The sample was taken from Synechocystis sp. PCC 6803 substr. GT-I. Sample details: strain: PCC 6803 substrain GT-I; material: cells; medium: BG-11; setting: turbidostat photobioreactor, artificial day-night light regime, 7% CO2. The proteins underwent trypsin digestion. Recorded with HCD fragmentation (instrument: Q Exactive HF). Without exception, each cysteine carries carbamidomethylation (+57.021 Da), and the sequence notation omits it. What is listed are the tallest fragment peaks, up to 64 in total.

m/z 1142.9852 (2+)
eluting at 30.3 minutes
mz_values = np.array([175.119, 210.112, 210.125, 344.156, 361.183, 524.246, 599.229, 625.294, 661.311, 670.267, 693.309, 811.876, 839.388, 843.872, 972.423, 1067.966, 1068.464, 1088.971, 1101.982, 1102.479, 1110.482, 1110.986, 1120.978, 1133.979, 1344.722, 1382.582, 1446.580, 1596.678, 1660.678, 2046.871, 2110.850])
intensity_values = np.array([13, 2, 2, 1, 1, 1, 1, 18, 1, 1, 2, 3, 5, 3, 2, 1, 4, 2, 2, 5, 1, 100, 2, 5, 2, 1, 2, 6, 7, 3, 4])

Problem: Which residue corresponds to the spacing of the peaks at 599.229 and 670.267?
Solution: Difference 71.038, in line with alanine (A) (residue mass 71.037).

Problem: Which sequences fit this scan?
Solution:
* (-17.03)-QTEQEATEM(+15.99)QRDVDTYADR (confidence 99%)

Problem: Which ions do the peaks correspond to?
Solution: 175.12 [y1]; 361.18 [y3]; 524.25 [y4]; 625.29 [y5]; 839.39 [y7]; 693.31 [y11^2]; 843.87 [y14^2]; 972.42 [y16^2]; 599.23 [b5]; 670.27 [b6]; 1446.58 [b12]; 1660.68 [b14]; 2110.85 [b18]; 344.16 [y3-NH3]; 661.31 [y11-CH4SO^2]; 811.88 [y14-CH4SO^2]; 1382.58 [b12-CH4SO]; 1596.68 [b14-CH4SO]; 1110.99 [precursor-CH4SO^2]; 1133.98 [precursor-H2O^2]

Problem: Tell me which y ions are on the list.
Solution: y1, y3, y4, y5, y7, y11, y14 and y16.